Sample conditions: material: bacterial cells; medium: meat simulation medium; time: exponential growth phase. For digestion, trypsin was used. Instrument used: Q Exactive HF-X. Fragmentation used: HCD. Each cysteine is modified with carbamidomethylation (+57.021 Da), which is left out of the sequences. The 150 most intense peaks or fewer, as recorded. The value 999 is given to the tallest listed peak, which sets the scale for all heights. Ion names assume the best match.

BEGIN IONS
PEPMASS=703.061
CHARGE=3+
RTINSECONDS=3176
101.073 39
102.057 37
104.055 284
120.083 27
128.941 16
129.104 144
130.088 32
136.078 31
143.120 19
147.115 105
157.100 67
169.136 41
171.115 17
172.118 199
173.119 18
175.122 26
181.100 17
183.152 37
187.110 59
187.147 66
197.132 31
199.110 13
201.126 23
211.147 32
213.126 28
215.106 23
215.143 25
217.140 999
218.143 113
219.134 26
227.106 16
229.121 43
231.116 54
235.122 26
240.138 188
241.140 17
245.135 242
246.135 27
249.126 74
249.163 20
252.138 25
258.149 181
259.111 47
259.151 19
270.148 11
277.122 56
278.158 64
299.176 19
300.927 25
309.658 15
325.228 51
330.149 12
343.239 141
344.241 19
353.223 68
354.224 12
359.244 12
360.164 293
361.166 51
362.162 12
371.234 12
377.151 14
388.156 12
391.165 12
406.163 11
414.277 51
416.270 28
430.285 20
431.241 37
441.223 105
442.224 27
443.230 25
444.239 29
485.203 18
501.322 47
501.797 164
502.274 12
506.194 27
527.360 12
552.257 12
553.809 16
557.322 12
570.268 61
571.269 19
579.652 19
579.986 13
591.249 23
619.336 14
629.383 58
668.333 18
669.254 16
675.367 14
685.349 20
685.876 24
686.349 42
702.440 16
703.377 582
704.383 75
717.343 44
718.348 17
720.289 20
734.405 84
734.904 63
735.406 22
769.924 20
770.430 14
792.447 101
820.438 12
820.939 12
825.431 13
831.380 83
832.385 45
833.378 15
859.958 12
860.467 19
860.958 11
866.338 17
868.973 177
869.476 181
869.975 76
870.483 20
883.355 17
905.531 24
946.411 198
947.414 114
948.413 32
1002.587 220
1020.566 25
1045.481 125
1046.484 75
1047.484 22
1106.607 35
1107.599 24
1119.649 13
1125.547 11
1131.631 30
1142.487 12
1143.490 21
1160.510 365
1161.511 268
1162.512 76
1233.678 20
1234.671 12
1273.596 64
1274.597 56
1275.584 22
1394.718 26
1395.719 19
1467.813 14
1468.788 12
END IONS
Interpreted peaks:
- 104.055: imm M
- 120.083: imm F
- 129.104: a(2)
- 130.088: y(1)-NH3
- 147.115: y(1)
- 157.100: b(2)
- 240.138: b(3)-H2O
- 241.140: b(3)-H2O iso1
- 252.138: internal-PTA-H2O
- 258.149: b(3)
- 259.151: b(3) iso1
- 270.148: internal-PTA
- 325.228: y(3)-H2O
- 343.239: y(3)
- 344.241: y(3) iso1
- 353.223: b(4)-H2O
- 354.224: b(4)-H2O iso1
- 371.234: b(4)
- 414.277: y(4)
- 502.274: y(9)-NH3^2+
- 527.360: y(5)
- 685.876: y(12)^2+
- 734.405: y(13)^2+
- 734.904: y(13)^2+ iso1
- 735.406: y(13)^2+ iso2
- 769.924: y(14)^2+
- 770.430: y(14)^2+ iso1
- 860.467: y(16)-NH3^2+
- 868.973: y(16)^2+
- 869.476: y(16)^2+ iso1
- 869.975: y(16)^2+ iso2
- 870.483: y(16)^2+ iso3
- 1020.566: y(9)
- 1119.649: y(10)
- 1233.678: y(11)
- 1234.671: y(11) iso1
Suggested sequence: GVTIPTAPHNVNMTFIAPVK - firm, 99%
Modified residues: none
Intensity explained: 25%
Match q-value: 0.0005
From protein: MBL fold metallo-hydrolase (CNY62_11615, A0A1D2LHJ4)
Protein's organism: Brochothrix thermosphacta